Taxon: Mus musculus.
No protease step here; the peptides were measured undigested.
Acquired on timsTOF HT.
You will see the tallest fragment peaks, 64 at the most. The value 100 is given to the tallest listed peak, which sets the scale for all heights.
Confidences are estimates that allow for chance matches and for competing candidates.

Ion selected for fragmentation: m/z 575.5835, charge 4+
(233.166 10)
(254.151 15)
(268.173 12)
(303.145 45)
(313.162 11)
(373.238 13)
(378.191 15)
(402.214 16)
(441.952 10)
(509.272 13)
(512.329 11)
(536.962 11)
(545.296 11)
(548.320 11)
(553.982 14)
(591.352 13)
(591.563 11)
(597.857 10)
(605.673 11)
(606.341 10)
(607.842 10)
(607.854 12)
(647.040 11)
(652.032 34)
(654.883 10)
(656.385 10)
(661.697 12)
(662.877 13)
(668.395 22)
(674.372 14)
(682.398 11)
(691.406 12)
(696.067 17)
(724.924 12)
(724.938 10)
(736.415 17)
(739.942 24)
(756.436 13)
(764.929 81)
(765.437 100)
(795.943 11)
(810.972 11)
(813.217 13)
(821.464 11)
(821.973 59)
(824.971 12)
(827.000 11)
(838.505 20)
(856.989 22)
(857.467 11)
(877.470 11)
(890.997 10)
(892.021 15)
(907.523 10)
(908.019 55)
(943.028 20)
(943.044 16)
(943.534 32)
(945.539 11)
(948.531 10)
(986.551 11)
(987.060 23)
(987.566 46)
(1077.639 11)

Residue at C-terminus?
Phenylalanine, written F.

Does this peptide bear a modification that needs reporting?
Negative.

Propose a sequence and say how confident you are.
TILSATALGFLAHKRGLFVHF
Estimated probability: 99%

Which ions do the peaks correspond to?
303.145	y2
402.214	y3
606.341	y10²⁺
662.877	y11²⁺
736.415	y12²⁺
764.929	y13²⁺
765.437	y13²⁺ M+1
810.972	b16-NH3²⁺
821.464	y14²⁺
856.989	y15²⁺
907.523	y16²⁺
943.028	y17²⁺
943.534	y17²⁺ M+1
986.551	y18²⁺
987.060	y18²⁺ M+1
987.566	y18²⁺ M+2

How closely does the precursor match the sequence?
Since the calculated m/z is 575.5823, the error works out to +2.1 ppm.

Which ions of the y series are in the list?
y2, y3, y10, y11, y12, y13, y14, y15, y16, y17 and y18.